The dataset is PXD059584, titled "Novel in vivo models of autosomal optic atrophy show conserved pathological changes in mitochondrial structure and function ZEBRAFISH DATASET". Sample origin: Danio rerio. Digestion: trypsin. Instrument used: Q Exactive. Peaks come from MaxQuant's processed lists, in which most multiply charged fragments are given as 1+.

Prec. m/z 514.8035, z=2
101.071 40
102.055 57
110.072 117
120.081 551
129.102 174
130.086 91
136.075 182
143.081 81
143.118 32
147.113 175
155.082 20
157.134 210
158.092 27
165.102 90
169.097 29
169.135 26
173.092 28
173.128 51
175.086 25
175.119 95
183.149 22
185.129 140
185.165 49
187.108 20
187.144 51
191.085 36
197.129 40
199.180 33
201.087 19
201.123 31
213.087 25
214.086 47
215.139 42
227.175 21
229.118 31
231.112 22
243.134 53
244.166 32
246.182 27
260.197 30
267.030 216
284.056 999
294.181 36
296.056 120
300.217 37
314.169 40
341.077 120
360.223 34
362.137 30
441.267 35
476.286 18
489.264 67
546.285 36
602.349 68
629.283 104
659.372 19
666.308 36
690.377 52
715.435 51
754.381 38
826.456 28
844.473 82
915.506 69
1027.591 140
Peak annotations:
147.113 y(1) +K
246.182 y(2) +V
360.223 y(3) +N
489.264 y(4) +E
602.349 y(5) +I
715.435 y(6) +L
844.473 y(7) +E
915.506 y(8) +A
185.129 b(2) +LA
314.169 b(3) +E
129.102 y(1)-H2O
130.086 y(1)-NH3
826.456 y(7)-H2O
157.134 a(2)
102.055 imm. E
First choice: LAELIENVK 99%
Mods: none | Formula: C46H81N11O15 | Calculated mass: 1027.5914 Da | Explained intensity: 25% | From protein: Ubiquitin carboxyl-terminal hydrolase (usp10, A0A0R4IVE2) | Protein positions: 462-470